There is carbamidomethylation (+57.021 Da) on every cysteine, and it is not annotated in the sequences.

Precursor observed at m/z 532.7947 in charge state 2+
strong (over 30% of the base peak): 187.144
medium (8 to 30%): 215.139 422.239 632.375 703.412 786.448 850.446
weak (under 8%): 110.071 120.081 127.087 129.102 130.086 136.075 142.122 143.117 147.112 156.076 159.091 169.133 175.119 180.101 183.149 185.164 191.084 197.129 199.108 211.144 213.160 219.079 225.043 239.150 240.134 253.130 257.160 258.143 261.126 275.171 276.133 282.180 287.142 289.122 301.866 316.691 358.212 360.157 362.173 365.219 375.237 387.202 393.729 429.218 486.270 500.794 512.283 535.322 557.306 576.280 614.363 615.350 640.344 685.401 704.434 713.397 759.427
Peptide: TIM(+15.99)APLFQK
Estimated confidence: 99%
Mods: oxidation on M3
Chemical formula: C49H81N11O13S
Calculated mass: 1063.5736 Da
Error: +1.2 ppm
Cleavages seen: 7 of 8
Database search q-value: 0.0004
Precursor neutral mass: 1063.575 Da
Order taken from the database: T1-I2
Identified fragments: immonium F (120.08) | y(1)-H2O (129.10) | y(1)-NH3 (130.09) | y(1) (147.11) | internal-PL-CO (183.15) | a(2) (187.14) | internal-M(+15.99)A-CO (191.08) | b(2)-H2O (197.13) | internal-PL (211.14) | b(2) (215.14) | internal-M(+15.99)A (219.08) | y(2)-H2O (257.16) | y(2)-NH3 (258.14) | internal-IM(+15.99) (261.13) | y(2) (275.17) | internal-FQ (276.13) | internal-APL (282.18) | y(5)^2+ (316.69) | internal-PLF (358.21) | b(3) (362.17) | y(3) (422.24) | internal-IM(+15.99)AP (429.22) | internal-PLFQ (486.27) | precursor-CH4SO^2+ (500.79) | y(4) (535.32) | y(5)-NH3 (615.35) | y(5) (632.38) | y(6) (703.41) | y(7)-CH4SO (786.45) | y(7) (850.45)

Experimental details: Digestion enzyme: trypsin. Measured on Q Exactive (HCD).